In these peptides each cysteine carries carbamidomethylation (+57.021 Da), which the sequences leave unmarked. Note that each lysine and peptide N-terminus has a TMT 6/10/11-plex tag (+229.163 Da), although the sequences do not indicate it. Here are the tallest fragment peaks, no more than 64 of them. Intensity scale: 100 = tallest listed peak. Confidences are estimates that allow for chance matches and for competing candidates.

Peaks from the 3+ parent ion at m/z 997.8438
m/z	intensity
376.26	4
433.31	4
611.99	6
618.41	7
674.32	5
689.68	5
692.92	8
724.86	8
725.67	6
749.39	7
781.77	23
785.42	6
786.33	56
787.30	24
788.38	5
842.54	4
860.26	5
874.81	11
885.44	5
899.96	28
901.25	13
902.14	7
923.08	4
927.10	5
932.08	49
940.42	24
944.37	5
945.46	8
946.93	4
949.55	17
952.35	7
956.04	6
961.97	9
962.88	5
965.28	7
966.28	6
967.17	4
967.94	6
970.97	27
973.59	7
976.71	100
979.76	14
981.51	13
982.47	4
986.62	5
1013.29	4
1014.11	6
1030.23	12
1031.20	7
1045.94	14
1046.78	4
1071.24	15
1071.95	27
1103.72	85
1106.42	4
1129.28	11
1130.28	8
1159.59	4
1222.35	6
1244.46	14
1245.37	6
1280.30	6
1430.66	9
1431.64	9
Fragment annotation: 376.26 -> y1; 433.31 -> y2; 674.32 -> b2; 724.86 -> b9²⁺; 781.77 -> b10²⁺; 786.33 -> y6; 787.30 -> y6+i; 874.81 -> b11²⁺; 885.44 -> y14²⁺; 901.25 -> y7; 902.14 -> y7+i; 932.08 -> b12²⁺; 981.51 -> b13²⁺; 1013.29 -> y8-NH3; 1030.23 -> y8; 1031.20 -> y8+i; 1045.94 -> b14²⁺; 1103.72 -> b15²⁺; 1129.28 -> y9; 1130.28 -> y9+i; 1159.59 -> y19²⁺; 1222.35 -> b7; 1244.46 -> y10 or b18²⁺; 1430.66 -> y11 or b9-H2O
Best hit: SKPGCSM[+15.9949]PEIWDVEDPANAGK (0.98)
Precursor mass error: +0.3 ppm; Share of listed intensity explained: 48%; Bonds covered: 11 of 20; From protein: Protein C-mannosyl-transferase DPY19L1 (DPY19L1, Q2PZI1); Protein's organism: Homo sapiens

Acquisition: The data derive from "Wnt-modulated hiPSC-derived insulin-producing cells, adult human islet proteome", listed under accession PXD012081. The sample originates from Homo sapiens. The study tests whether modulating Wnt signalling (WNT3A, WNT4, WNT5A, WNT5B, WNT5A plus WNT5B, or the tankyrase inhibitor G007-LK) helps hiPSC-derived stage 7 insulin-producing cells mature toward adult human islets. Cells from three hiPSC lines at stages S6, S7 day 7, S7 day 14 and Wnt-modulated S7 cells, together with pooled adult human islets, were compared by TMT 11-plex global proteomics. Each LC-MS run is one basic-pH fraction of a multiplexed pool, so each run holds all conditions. Experimental condition: run type: fraction series; material: hiPSC-derived pancreatic endocrine cells and adult pancreatic islets (mixed in TMT pool); extract: basic pH reversed-phase peptide fraction. The proteins underwent trypsin digestion. Instrument and fragmentation method: Orbitrap Fusion, CID. The fragment scans are low resolution (about ±0.5 m/z).